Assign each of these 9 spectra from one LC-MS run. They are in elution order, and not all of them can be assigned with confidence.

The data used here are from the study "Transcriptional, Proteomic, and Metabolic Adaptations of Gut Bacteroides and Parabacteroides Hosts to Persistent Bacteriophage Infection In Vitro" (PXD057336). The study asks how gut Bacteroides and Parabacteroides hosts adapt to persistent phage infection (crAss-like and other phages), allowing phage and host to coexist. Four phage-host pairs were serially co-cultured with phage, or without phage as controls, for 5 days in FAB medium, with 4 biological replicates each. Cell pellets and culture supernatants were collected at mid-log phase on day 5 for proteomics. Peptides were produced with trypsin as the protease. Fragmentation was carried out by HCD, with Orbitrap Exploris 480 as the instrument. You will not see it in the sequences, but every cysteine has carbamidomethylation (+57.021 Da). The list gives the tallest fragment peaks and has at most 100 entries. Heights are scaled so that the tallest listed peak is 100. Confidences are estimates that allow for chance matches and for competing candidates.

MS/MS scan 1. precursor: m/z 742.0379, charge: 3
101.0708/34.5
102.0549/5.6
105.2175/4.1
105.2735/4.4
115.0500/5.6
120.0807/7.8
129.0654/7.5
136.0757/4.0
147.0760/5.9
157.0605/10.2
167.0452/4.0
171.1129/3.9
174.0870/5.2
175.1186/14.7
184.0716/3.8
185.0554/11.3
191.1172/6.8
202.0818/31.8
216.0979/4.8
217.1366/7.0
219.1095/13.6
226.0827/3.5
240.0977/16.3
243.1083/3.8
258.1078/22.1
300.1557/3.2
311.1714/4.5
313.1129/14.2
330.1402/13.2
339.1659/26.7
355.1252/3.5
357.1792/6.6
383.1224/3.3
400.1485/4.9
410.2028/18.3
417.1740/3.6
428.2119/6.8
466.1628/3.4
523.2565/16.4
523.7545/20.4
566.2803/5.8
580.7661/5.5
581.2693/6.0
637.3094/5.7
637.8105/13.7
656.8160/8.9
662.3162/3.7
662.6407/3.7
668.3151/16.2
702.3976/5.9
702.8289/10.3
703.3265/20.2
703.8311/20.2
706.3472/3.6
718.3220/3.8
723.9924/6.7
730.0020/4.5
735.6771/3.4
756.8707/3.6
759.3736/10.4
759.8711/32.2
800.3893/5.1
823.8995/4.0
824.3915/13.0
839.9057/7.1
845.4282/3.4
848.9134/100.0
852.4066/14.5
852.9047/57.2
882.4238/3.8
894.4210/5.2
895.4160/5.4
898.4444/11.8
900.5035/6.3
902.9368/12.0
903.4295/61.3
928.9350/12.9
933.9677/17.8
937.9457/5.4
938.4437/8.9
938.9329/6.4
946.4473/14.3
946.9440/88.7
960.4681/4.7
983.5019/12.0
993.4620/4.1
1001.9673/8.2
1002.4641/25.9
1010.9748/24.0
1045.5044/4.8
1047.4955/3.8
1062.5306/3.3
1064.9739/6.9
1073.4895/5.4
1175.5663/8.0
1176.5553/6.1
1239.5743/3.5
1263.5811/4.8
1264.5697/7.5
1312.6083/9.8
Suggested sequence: EQVAVPSTVHCDHLIQAYR via the M+1 peak
How sure: almost certain
Explained peaks: immonium Q at 101.07; a1 at 102.05; immonium Y at 136.08; y1 at 175.12; b2-18 at 240.10; b2 at 258.11; b3-18 at 339.17; b3 at 357.18; b4-18 at 410.20; b4 at 428.21; y10^2 at 656.82; y11^2 at 706.35; y12^2 at 756.87; y13^2 at 800.39; y14-18^2 at 839.91; y14^2 at 848.91; y15^2 at 898.44; y7 at 900.50; y16^2 at 933.97; y17^2 at 983.50; y9 at 1175.57; y10 at 1312.61

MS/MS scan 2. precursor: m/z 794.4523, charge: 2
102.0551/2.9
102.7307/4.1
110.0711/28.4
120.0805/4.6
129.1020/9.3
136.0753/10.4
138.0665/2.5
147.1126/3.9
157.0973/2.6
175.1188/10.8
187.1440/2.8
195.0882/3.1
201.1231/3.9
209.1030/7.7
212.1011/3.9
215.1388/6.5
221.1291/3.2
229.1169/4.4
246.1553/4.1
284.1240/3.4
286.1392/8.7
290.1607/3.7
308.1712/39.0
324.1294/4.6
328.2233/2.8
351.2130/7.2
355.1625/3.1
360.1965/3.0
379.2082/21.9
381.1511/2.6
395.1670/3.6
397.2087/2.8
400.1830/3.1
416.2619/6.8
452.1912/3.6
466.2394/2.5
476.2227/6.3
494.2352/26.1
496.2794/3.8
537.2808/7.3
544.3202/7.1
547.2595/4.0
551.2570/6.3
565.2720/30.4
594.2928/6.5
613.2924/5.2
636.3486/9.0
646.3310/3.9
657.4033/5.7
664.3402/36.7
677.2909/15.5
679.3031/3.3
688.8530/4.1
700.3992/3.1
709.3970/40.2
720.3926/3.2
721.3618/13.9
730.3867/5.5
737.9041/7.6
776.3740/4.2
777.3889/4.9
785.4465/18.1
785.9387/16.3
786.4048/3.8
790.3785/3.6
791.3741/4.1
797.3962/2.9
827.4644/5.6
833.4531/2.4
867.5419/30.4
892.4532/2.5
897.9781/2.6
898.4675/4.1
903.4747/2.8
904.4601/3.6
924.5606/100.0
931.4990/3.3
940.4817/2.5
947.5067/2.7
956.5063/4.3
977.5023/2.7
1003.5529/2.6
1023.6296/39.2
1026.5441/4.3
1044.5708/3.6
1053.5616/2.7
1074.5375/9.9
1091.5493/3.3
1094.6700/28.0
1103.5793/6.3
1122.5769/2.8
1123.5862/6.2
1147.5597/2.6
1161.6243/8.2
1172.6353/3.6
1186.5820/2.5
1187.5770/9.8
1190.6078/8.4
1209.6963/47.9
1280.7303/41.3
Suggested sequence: LGHADAVGPILQGIAR
How sure: almost certain
Explained peaks: immonium H at 110.07; int(VG-28) at 129.10; int(VG) at 157.10; y1 at 175.12; int(GH) at 195.09; int(HA) at 209.10; y2 at 246.16; int(DAV) at 286.14; b3-18 at 290.16; b3 at 308.17; int(HAD) at 324.13; a4 at 351.21; b4 at 379.21; int(GHAD) at 381.15; int(HADA) at 395.17; y4 at 416.26; a5 at 466.24; b5-18 at 476.22; b5 at 494.24; a6 at 537.28; y5 at 544.32; b6-18 at 547.26; b6 at 565.27; a7 at 636.35; b7-18 at 646.33; y6 at 657.40; b7 at 664.34; y14-18^2 at 700.40; y14^2 at 709.40; b8 at 721.36; y15^2 at 737.90; p-18^2 at 785.45; p-17^2 at 785.94; y8 at 867.54; y9 at 924.56; b10 at 931.50; y10 at 1023.63; y11 at 1094.67; b12 at 1172.64; y12 at 1209.70; y13 at 1280.73

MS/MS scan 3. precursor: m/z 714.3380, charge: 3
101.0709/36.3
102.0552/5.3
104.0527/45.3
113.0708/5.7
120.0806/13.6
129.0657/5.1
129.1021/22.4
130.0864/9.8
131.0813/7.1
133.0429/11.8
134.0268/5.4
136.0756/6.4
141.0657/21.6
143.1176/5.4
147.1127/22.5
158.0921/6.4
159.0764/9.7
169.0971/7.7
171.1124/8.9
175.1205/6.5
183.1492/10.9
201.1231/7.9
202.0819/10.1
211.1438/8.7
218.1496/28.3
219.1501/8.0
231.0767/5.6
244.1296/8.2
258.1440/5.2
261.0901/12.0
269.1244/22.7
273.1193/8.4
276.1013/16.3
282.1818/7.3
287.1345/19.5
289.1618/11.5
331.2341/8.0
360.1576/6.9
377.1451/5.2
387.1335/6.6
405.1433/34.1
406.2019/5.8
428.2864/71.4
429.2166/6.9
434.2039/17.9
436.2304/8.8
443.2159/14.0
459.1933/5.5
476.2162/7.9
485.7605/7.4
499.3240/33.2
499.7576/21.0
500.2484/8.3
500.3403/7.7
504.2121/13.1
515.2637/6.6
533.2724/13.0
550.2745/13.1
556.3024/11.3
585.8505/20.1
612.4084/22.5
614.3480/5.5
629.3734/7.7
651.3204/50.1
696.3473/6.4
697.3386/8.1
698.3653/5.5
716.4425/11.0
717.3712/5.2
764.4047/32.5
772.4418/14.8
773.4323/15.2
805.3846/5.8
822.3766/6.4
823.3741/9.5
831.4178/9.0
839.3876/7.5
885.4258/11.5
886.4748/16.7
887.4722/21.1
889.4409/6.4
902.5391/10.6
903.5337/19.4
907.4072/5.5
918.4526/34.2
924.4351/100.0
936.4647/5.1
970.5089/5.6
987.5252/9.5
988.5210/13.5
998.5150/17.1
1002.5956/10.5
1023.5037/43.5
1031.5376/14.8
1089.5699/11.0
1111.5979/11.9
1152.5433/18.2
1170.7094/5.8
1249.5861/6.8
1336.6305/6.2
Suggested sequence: GTQFVSNASCTTN[Deamidated]CLAPIAK
How sure: almost certain
Explained peaks: immonium Q at 101.07; immonium F at 120.08; y1-18 at 129.10; y1-17 at 130.09; a2 at 131.08; immonium C(cam) at 133.04; b2-18 at 141.07; y1 at 147.11; b2 at 159.08; y2-17 at 201.12; y2 at 218.15; b3-18 at 269.12; int(SNA) at 273.12; int(LAP) at 282.18; b3 at 287.13; y3 at 331.23; y4 at 428.29; b4 at 434.20; y9-18^2 at 485.76; y5 at 499.32; b5-18 at 515.26; b5 at 533.27; y6 at 612.41; y7 at 772.44; b8 at 805.38; y8 at 887.47; y9-18 at 970.51; y9 at 988.52; y10 at 1089.57; y11 at 1249.59; y12 at 1336.63

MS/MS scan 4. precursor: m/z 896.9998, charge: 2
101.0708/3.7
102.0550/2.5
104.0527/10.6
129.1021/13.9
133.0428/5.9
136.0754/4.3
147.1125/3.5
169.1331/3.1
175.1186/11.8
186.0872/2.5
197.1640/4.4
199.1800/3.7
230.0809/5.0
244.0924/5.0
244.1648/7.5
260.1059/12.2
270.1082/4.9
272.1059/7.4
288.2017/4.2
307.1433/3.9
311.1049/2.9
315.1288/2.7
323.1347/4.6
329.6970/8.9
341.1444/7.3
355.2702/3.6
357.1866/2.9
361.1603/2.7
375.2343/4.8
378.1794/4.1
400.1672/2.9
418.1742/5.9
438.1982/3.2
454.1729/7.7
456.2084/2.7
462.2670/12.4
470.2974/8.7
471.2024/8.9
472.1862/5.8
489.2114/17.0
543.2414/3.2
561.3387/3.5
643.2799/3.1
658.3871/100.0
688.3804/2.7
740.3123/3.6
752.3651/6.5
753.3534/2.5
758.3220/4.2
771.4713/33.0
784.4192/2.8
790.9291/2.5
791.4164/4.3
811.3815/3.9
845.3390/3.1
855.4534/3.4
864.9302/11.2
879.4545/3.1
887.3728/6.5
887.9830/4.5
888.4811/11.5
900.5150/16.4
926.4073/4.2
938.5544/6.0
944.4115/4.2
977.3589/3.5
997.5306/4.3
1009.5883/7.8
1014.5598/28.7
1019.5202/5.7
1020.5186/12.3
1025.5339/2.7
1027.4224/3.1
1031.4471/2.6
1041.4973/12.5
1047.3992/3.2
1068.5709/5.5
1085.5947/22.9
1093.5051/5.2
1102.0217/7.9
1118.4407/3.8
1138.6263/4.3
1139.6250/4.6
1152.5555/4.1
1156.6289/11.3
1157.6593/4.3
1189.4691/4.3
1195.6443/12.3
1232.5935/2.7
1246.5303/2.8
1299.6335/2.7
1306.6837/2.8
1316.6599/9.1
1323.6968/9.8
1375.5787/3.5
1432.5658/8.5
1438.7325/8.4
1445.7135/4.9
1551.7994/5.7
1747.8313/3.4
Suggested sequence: KLLDQGEAGD[Dehydrated]NVGLLLR
How sure: less likely
Explained peaks: immonium Q at 101.07; immonium E at 102.06; y1 at 175.12; y2 at 288.20; b3 at 355.27; b4 at 470.30; b7 at 784.42; b8 at 855.45; p-18^2 at 887.98; p-17^2 at 888.48; y9 at 938.55; y10 at 1009.59; y11 at 1138.63; y11 iso1 at 1139.63; y12 at 1195.64; y13-17 at 1306.68; y13 at 1323.70; y14 at 1438.73; y15 at 1551.80

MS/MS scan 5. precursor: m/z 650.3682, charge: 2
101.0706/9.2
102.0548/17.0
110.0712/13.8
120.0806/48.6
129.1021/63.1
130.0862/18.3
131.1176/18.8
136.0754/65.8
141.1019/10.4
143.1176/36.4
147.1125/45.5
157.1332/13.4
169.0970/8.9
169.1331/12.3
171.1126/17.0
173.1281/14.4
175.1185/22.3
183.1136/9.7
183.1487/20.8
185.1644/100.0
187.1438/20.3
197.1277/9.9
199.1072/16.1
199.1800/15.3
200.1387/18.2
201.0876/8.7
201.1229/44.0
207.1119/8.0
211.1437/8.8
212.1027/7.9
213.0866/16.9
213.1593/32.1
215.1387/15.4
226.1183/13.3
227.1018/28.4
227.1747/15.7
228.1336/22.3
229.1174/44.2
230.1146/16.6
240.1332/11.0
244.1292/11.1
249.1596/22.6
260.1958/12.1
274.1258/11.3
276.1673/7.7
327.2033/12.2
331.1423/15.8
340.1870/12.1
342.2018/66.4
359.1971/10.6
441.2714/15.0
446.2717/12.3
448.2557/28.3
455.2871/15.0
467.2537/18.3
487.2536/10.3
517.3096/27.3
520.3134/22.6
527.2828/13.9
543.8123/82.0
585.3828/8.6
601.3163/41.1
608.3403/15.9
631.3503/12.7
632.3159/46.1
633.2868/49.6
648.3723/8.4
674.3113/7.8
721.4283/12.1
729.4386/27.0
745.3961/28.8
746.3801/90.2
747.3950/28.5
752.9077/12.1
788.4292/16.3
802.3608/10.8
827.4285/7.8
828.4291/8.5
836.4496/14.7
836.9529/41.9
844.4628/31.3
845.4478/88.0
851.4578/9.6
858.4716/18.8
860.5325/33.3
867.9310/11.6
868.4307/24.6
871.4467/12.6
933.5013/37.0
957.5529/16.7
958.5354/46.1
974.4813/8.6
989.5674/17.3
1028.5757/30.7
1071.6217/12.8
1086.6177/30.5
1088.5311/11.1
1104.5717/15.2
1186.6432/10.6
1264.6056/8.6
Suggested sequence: IDILVN[Deamidated]NAGITR
How sure: highly likely
Runners-up: IDILVNN[Deamidated]AGITR, less likely
Positional isomers that this scan does not fully resolve.
Explained peaks for the first candidate: y1 at 175.12; a2 at 201.12; b2 at 229.12; y2 at 276.17; b3 at 342.20; int(DILV) at 441.27; y4 at 446.27; b4 at 455.29; y5 at 517.31; y6 at 631.35; y7 at 746.38; y8-18 at 827.43; y8-17 at 828.43; b8-18 at 836.45; y8 at 845.45; y9 at 958.54; y10 at 1071.62; y11 at 1186.64

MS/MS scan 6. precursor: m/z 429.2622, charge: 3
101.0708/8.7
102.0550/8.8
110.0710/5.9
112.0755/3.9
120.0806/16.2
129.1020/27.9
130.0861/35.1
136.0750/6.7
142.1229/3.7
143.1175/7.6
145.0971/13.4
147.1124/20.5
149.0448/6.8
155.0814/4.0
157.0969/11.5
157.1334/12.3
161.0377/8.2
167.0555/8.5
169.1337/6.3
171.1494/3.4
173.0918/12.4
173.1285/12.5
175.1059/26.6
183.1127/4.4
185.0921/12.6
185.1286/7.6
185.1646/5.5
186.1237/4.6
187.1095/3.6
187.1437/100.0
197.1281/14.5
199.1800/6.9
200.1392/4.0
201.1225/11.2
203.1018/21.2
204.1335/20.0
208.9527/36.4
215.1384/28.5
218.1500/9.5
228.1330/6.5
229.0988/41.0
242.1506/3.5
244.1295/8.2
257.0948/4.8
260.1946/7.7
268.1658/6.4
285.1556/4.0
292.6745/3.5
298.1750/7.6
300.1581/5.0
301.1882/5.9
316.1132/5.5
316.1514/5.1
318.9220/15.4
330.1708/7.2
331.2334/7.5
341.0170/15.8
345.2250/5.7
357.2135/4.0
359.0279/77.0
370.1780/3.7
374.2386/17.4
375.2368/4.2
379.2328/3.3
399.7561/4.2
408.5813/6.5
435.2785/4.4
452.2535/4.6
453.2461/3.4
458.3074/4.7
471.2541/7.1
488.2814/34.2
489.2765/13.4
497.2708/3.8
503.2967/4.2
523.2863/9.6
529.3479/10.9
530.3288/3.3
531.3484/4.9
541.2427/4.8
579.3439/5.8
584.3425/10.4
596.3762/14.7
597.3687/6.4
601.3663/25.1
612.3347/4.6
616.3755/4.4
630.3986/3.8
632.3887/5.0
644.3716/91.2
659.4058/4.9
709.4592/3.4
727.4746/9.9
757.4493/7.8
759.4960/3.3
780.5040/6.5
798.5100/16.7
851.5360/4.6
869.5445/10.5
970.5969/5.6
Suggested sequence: TTLTAAIT[Dehydrated]TVLAK
How sure: highly likely
Explained peaks: y1-18 at 129.10; y1-17 at 130.09; y1 at 147.11; a2 at 175.11; b2-18 at 185.09; y2-18 at 200.14; y2-17 at 201.12; b2 at 203.10; y2 at 218.15; int(TAA) at 244.13; int(AIT[Dehydrated]) at 268.17; b3-18 at 298.18; y3 at 331.23; int(LTAA) at 357.21; y8^2 at 399.76; y9^2 at 435.28; y5 at 531.35; y12-17^2 at 584.34; y6-18 at 596.38; y6-17 at 597.37; y7-18 at 709.46; y7 at 727.47; y8-18 at 780.50; y8 at 798.51; y9-18 at 851.54; y9 at 869.54; y10 at 970.60

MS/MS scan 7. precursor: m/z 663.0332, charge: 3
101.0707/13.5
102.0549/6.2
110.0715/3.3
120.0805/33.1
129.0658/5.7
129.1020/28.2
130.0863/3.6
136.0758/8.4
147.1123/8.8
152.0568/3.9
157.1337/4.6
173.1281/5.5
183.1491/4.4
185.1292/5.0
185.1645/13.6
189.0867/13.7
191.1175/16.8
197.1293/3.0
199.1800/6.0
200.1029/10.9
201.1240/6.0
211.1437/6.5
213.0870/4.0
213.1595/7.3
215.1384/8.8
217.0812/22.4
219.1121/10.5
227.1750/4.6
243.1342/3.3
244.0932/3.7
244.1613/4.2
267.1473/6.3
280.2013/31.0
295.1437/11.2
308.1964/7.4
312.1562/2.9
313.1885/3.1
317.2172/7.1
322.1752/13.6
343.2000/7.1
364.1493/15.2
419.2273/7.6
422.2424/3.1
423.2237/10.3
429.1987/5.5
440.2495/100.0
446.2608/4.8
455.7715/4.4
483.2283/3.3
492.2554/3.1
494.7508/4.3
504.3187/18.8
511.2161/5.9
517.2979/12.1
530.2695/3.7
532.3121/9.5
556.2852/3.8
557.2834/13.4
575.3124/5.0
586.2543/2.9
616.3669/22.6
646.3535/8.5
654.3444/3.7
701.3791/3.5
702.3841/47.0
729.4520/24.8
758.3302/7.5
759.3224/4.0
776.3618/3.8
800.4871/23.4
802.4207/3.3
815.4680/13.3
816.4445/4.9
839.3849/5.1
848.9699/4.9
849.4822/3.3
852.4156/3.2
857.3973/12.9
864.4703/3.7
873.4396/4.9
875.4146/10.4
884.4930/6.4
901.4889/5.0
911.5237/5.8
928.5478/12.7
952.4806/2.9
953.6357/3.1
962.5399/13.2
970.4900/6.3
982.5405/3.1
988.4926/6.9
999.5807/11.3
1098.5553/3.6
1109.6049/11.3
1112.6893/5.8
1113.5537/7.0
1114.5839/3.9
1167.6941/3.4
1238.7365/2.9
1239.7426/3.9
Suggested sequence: AGDGTTTATVLAQAIVAEGLK
How sure: highly likely
Explained peaks: a2 at 101.07; immonium E at 102.05; b2 at 129.07; y1-18 at 129.10; y1-17 at 130.09; y1 at 147.11; b3 at 244.09; int(LAQ) at 313.19; y3 at 317.22; y4 at 446.26; y9-18^2 at 455.77; y5 at 517.30; b7-18 at 586.25; y6 at 616.37; y7 at 729.45; b9-18 at 758.33; y8 at 800.49; b10-18 at 857.40; b10 at 875.41; y9-17 at 911.52; y9 at 928.55; b11-18 at 970.49; b11 at 988.49; y10 at 999.58

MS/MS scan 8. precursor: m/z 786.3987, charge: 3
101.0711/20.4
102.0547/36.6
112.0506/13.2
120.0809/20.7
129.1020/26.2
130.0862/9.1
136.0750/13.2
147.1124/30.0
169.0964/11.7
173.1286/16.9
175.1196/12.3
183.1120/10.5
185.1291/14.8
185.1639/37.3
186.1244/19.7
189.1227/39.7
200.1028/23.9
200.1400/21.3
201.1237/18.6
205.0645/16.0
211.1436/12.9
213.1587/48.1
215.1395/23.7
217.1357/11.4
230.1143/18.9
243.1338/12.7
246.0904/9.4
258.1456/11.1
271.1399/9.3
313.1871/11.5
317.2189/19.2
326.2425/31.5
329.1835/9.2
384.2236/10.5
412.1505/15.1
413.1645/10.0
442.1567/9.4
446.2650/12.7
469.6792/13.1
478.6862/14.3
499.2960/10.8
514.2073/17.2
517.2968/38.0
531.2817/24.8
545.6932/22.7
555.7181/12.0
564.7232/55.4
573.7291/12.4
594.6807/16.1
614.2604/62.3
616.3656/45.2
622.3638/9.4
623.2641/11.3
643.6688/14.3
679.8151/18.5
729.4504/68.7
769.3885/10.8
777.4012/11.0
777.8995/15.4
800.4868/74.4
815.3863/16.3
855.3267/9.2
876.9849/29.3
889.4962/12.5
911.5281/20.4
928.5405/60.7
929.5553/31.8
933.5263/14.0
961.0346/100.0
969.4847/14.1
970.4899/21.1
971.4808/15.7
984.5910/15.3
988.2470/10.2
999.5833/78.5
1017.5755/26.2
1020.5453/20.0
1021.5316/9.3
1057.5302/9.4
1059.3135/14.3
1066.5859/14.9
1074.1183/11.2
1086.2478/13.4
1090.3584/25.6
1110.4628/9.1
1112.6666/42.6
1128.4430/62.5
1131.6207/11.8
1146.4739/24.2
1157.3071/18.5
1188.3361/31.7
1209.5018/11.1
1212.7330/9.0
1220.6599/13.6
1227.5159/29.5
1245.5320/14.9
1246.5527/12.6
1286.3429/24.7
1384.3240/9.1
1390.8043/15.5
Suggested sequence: TGD[Dehydrated]DAGDGTTTATVLAQAIVAEGLK
How sure: less likely
Runners-up: TGDD[Dehydrated]AGDGTTTATVLAQAIVAEGLK, less likely; TGDDAGD[Dehydrated]GTTTATVLAQAIVAEGLK, less likely; TGDDAGDGTT[Dehydrated]TATVLAQAIVAEGLK, less likely
Positional isomers that this scan does not fully resolve.
Explained peaks for the first candidate: immonium Q at 101.07; immonium E at 102.05; y1-18 at 129.10; y1-17 at 130.09; y1 at 147.11; int(AQA) at 271.14; int(LAQ) at 313.19; y3 at 317.22; int(LAQA) at 384.22; b5 at 442.16; y4 at 446.27; y5 at 517.30; y6 at 616.37; y7 at 729.45; y8 at 800.49; y9-17 at 911.53; y9 at 928.54; y10 at 999.58; y11 at 1112.67; b13-18 at 1128.44; b14-18 at 1227.52; b14 at 1245.53

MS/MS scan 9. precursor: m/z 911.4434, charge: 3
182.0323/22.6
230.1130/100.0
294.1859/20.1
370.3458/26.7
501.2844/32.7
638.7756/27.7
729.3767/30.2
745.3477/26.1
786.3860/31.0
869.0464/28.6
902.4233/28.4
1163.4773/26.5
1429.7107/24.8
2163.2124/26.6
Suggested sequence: NMVTGAAQM[Oxidation]DGAIIVVAATDGPMPQTR via the M+1 peak
How sure: less likely
Runners-up: NM[Oxidation]VTGAAQMDGAIIVVAATDGPMPQTR via the M+1 peak, less likely
Positional isomers that this scan does not fully resolve.
Explained peaks for the first candidate: int(TGA) at 230.11; y4 at 501.28; y6 at 729.38; y7 at 786.39; b12 at 1163.48